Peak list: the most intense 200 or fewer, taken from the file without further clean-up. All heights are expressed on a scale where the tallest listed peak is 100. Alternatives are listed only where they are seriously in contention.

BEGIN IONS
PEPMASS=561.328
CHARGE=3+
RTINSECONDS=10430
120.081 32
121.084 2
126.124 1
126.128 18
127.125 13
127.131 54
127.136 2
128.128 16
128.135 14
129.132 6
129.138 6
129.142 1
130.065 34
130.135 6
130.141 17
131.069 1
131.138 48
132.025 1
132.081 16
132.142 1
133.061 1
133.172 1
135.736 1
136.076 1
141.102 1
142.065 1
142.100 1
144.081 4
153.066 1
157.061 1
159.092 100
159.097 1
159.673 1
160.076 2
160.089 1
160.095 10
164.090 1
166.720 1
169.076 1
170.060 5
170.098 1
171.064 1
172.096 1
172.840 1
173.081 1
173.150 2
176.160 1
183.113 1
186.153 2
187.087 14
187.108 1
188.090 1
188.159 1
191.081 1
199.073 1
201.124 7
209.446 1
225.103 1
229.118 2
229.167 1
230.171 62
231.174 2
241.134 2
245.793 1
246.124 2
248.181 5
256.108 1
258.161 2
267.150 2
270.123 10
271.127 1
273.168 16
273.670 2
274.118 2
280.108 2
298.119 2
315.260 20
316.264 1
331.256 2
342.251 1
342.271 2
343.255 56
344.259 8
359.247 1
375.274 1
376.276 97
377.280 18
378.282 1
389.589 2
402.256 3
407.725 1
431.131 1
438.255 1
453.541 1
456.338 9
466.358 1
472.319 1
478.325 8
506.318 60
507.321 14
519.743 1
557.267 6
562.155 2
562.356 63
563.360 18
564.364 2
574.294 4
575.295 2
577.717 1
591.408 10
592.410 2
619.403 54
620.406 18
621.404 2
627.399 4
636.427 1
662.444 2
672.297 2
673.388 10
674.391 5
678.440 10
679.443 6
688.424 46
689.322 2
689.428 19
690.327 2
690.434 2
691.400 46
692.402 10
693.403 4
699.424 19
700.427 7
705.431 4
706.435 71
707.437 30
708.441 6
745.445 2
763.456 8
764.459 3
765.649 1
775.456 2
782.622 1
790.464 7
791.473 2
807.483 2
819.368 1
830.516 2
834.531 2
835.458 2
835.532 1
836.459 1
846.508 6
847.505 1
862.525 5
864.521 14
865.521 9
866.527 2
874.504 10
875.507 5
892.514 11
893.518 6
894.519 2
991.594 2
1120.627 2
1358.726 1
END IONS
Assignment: (+229.16)-LYLSWVEWK(+229.16) - 0.99
Modified residues: a TMT 6/10/11-plex tag on the N-terminus and a TMT 6/10/11-plex tag on K9
Monoisotopic mass: 1680.9645 Da
Bonds covered: 8 of 8
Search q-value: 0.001
Protein match: Perilipin-2 (PLIN2, Q99541)
Organism: Homo sapiens
Assignments:
* 126.124 = reporter ion
* 126.128 = reporter ion
* 127.125 = reporter ion
* 127.131 = reporter ion
* 127.136 = reporter ion
* 128.128 = reporter ion
* 128.135 = reporter ion
* 129.132 = reporter ion
* 129.138 = reporter ion
* 129.142 = reporter ion
* 130.135 = reporter ion
* 130.141 = reporter ion
* 131.138 = reporter ion
* 132.142 = reporter ion 13C
* 136.076 = imm Y
* 159.092 = imm W
* 183.113 = LS-18 internal
* 201.124 = LS internal
* 229.118 = VE internal
* 230.171 = tag ion
* 231.174 = tag ion 13C
* 246.124 = SW-28 internal
* 256.108 = SW-18 internal
* 273.168 = y2-17^2
* 273.670 = y2-17^2 13C
* 274.118 = SW internal
* 315.260 = a1
* 316.264 = a1 13C
* 343.255 = b1
* 344.259 = b1 13C
* 359.247 = y1-17
* 376.276 = y1
* 377.280 = y1 13C
* 378.282 = y1 13C2
* 478.325 = a2
* 506.318 = b2
* 507.321 = b2 13C
* 591.408 = a3
* 592.410 = a3 13C
* 619.403 = b3
* 620.406 = b3 13C
* 621.404 = b3 13C2
* 673.388 = y3-18
* 674.391 = y3-18 13C
* 678.440 = a4
* 679.443 = a4 13C
* 688.424 = b4-18
* 689.428 = b4-18 13C
* 690.434 = b4-18 13C2
* 691.400 = y3
* 692.402 = y3 13C
* 693.403 = y3 13C2
* 706.435 = b4
* 707.437 = b4 13C
* 708.441 = b4 13C2
* 790.464 = y4
* 791.473 = y4 13C
* 864.521 = a5
* 865.521 = a5 13C
* 866.527 = a5 13C2
* 874.504 = b5-18
* 875.507 = b5-18 13C
* 892.514 = b5
* 893.518 = b5 13C
* 894.519 = b5 13C2
* 1120.627 = b7

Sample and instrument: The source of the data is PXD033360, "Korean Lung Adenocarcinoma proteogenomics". Species of origin: Homo sapiens. Recorded for this sample: material: lung tissue; clinical group: never-smoker lung adenocarcinoma without EGFR or ALK alteration; extract: tryptic peptides, high-pH reversed-phase fraction, global proteome; fraction: 5. Protease: trypsin. Note that the data were acquired on Q Exactive with HCD fragmentation.